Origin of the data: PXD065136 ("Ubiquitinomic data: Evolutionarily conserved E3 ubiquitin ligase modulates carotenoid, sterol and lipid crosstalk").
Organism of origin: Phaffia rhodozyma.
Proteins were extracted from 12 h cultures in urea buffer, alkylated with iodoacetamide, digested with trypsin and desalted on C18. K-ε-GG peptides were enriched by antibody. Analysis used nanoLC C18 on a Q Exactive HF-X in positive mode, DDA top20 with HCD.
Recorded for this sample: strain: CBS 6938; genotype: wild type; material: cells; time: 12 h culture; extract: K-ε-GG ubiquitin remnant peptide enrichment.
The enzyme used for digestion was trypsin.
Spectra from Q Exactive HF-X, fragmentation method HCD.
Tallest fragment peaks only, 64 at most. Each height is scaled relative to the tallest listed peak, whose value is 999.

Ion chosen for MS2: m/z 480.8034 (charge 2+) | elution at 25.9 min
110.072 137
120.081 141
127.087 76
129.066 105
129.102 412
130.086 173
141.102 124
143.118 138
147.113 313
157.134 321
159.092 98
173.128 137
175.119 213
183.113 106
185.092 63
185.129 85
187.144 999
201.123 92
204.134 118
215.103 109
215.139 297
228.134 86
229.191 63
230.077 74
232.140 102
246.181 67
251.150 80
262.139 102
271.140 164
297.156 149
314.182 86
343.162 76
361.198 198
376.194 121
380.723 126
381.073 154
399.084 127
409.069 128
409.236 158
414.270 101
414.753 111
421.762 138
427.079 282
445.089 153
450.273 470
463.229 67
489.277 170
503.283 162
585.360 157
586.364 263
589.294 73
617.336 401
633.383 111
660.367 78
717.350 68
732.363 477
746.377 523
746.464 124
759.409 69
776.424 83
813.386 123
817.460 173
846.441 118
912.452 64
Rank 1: TLLHHLVK
Conf.: 95%
Elemental formula: C45H77N13O10; Precursor mass error: +0.6 ppm; Bond coverage: 4 of 7; Taxon: Phaffia rhodozyma; Precursor neutral mass: 959.592 Da; Order taken from the database: T1-L2, H4-L6
Assignments: a2 (187.144), y1-18 (129.102), y1 (147.113), b2 (215.139), y1-17 (130.086), y7-17^2 (421.762), Imm-H (110.072), y6 (746.464), y5 (633.383), y2 (246.181)